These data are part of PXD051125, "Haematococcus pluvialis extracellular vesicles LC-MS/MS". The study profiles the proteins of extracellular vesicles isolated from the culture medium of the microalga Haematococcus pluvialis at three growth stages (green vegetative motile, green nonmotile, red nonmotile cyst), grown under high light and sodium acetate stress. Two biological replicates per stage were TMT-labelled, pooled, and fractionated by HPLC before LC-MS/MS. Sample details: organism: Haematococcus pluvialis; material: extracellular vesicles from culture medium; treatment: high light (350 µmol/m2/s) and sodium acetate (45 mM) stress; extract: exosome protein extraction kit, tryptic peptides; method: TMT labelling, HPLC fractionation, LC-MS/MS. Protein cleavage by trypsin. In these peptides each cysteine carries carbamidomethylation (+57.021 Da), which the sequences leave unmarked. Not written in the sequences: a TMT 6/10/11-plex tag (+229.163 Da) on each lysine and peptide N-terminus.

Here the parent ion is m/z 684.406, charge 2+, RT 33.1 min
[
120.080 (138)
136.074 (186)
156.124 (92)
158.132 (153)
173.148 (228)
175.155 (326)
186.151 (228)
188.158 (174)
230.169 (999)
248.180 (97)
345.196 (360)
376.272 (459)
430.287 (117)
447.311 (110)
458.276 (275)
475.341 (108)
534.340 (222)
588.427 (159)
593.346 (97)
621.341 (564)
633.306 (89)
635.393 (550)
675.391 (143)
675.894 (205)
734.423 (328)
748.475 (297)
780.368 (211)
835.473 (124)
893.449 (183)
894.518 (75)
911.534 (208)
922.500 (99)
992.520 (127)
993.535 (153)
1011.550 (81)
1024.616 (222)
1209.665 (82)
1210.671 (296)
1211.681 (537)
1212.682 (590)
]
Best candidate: DSSNFLVK - fairly confident, 90%
PTMs: only the fixed ones
Molecular formula: C56[13C]8H104N12[15N]2O18
Calculated monoisotopic mass: 1366.7862 Da
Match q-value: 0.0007
Measured neutral mass: 1366.797 Da
Fragment ions: 230.169 -> whole tag; 376.272 -> y1; 345.196 -> b1; 780.368 -> b5; 675.894 -> precursor-18(2+) isotope; 893.449 -> b6; 588.427 -> y3; 675.391 -> precursor-18(2+); 120.080 -> imm F; 992.520 -> b7; 475.341 -> y2; 633.306 -> b4